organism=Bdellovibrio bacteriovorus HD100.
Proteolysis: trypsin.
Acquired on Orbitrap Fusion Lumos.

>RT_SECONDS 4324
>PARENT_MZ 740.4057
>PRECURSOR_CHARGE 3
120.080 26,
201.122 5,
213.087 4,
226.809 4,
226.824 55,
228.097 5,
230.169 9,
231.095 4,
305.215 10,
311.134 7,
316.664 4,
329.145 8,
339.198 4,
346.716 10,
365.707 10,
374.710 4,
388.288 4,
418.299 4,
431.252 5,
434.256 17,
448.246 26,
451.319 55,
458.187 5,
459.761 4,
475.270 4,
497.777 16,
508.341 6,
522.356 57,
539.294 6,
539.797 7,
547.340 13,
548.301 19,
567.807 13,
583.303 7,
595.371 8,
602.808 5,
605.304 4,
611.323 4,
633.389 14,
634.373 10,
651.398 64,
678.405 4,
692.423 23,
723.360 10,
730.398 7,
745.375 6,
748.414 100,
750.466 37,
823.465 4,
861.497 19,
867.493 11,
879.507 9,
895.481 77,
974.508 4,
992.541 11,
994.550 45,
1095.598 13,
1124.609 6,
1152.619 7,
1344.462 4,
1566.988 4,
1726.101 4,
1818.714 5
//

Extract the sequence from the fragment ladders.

A neutral mass of 2218.195 Da follows from the precursor at m/z 740.4057 with charge 3+.

The y-ion series, read from the C-terminus, with a start of 19.018 (water plus a proton):
y1 451.319: +432.301 = K(+304.21)
y2 522.356: +71.037 = A
y3 651.398: +129.042 = E
y4 750.466: +99.068 = V
y5 879.507: +129.041 = E
y? 1124.609: +245.102 = perhaps M + N (order unknown)
Subtract the last y ion from the whole peptide (MH+): 1094.59 = a gap (residues unknown)

Series: b; read from: N-terminus; start: a proton (1.007):
b1 434.256: +433.249 = E with the terminal +304.21
b2 547.340: +113.084 = L/I
b3 634.373: +87.033 = S
b4 748.414: +114.041 = N
b5 895.481: +147.067 = F
b6 994.550: +99.069 = V
b7 1095.598: +101.048 = T
b8 1152.619: +57.021 = G

Joining the ladders at b 1152.619 and y 879.507: 188.08 = perhaps S + T (order unknown)

From these steps alone: (+304.21)-ELSNFVTG[gap 188.08]EVEAK(+304.21). Leu and Ile weigh the same, so both are written L.

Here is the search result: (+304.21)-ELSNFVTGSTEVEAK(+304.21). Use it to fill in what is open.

- ST: calculated 188.080, observed 188.08
The peptide's calculated mass is 2218.198 Da.

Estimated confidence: very strong
Assignments: b4 at 748.414; b5 at 895.481; y3 at 651.398; y2 at 522.356; y1 at 451.319; b6 at 994.550; y4 at 750.466; immonium F at 120.080; y5-18 at 861.497; b1 at 434.256; y3-18 at 633.389; b7 at 1095.598; b2 at 547.340; a5 at 867.493; tag ion at 305.215; b3 at 634.373; y5 at 879.507; b4-18 at 730.398; b8 at 1152.619; y8 at 1124.609; int. LS at 201.122; y5-18^2 at 431.252; int. TE-18 at 213.087; int. TE at 231.095